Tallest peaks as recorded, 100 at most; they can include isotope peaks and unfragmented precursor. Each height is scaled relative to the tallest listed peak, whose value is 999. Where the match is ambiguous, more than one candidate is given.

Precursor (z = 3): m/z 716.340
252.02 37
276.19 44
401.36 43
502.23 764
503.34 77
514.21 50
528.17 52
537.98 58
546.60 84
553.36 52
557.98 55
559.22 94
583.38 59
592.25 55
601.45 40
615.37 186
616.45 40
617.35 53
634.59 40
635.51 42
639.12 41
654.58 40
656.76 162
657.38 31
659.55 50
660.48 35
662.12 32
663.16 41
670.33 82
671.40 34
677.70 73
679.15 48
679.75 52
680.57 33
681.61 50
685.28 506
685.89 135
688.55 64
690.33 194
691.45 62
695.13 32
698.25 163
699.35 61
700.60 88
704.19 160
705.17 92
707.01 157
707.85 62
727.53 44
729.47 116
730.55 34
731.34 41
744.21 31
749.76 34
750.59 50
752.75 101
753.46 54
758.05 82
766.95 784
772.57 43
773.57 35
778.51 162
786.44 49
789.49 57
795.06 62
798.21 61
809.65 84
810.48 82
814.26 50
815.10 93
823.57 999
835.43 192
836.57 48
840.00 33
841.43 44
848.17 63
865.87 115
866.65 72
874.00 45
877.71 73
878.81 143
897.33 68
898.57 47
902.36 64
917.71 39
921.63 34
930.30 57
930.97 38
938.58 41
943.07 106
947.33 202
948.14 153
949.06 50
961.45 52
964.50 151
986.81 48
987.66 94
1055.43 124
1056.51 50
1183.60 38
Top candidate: DFEDALHQVQEGYIPETR (99%)
Mods: none | Share of listed intensity explained: 48% | Observed mass: 2145.998 Da
Matched peaks: 823.57 b14^2+, 766.95 b13^2+, 502.23 y4, 685.28 b12^2+, 835.43 y7, 615.37 y5, 778.51 y6, 656.76 b11^2+, 964.50 y8, 878.81 y15^2+, 1055.43 b9, 943.07 y16^2+, 546.60 y9^2+, 758.05 b13-18^2+, 503.34 y4 iso1, 592.25 b10^2+, 1056.51 b9 iso1, 836.57 y7 iso1, 276.19 y2, 616.45 y5 iso1, 1183.60 b10

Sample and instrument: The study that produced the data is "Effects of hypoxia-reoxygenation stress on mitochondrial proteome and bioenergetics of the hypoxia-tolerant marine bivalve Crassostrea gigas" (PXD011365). The sample was taken from Magallana gigas. Experimental condition: material: gill mitochondria; extract: phosphoprotein-enriched mitochondrial proteins. Proteins were cut into peptides with trypsin. Frag. method: CID. Expect fragment mass errors of up to 0.5 m/z.